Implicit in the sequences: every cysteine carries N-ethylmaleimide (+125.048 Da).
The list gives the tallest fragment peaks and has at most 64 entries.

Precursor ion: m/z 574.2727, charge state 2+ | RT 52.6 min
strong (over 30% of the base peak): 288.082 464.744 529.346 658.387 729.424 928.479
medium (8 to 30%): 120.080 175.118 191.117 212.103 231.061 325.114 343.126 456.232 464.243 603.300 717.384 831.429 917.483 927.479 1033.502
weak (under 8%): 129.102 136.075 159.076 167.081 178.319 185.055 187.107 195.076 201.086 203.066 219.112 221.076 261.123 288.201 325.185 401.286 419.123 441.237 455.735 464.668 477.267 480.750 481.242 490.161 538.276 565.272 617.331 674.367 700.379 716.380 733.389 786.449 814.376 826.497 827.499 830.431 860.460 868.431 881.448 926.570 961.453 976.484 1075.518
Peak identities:
  175.12 y1
  288.20 y2
  401.29 y3
  529.35 y5
  658.39 y6
  729.42 y7
  860.46 y8
  917.48 y9
  231.06 b2
  288.08 b3
  419.12 b4
  490.16 b5
  203.07 a2
  565.27 precursor-H2O 2+
Sequences that fit:
* DDGMAEGALLR, probability 99%
Elemental formula: C46H78N14O18S
Calculated monoisotopic mass: 1146.5339 Da
Mass error: -2.7 ppm
Intensity explained: 38%
Cleavages seen: 8 of 10
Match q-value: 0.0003
Neutral mass: 1146.531 Da
Order taken from the database: G7-A8

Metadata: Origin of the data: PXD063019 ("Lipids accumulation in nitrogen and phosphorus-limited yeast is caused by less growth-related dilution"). Species in the dataset: Yarrowia lipolytica and Rhodotorula toruloides. The sample: strain: IFO0880; material: cells; method: label-free data-dependent acquisition, Orbitrap Fusion Lumos. The sample was digested using trypsin. Which fragmentation method? HCD.